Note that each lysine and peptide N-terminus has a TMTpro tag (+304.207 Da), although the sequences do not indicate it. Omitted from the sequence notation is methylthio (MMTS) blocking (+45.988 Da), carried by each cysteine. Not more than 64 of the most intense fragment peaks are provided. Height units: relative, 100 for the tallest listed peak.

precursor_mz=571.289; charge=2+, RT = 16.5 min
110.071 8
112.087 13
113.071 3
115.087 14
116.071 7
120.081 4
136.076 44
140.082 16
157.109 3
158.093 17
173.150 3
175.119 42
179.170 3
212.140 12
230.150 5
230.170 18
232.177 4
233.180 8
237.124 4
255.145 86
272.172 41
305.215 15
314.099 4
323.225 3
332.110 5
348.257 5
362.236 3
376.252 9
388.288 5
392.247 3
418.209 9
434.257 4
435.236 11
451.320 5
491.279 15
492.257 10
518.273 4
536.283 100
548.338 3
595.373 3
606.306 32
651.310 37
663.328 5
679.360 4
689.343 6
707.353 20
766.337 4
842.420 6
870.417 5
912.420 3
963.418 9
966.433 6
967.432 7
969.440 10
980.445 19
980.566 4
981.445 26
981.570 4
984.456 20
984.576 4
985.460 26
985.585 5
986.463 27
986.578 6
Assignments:
R-17 immonium 112.09
Y immonium 136.08
y1-18 157.11
y1-17 158.09
y1 175.12
y2-17 255.15
y2 272.17
cleaved tag 305.22
int. DDT-18 314.10
int. DDT 332.11
a1 348.26
b1 376.25
y3-17 418.21
y3 435.24
b2 491.28
y4-18 518.27
y4 536.28
b3 606.31
y5 651.31
a4 679.36
b4-18 689.34
b4 707.35
y6 766.34
a5 842.42
b5 870.42
Peptide: ADDTYPR
Assignment confidence: 99%
PTMs: only the fixed ones
Intensity explained: 62%
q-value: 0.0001
Taxon: Homo sapiens

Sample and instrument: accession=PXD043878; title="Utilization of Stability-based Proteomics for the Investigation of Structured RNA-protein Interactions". Sample: Homo sapiens. Recorded for this sample: strain: LNCaP; material: nuclear lysate. Digestion: trypsin. Spectra were recorded on Orbitrap Exploris 480 using HCD fragmentation.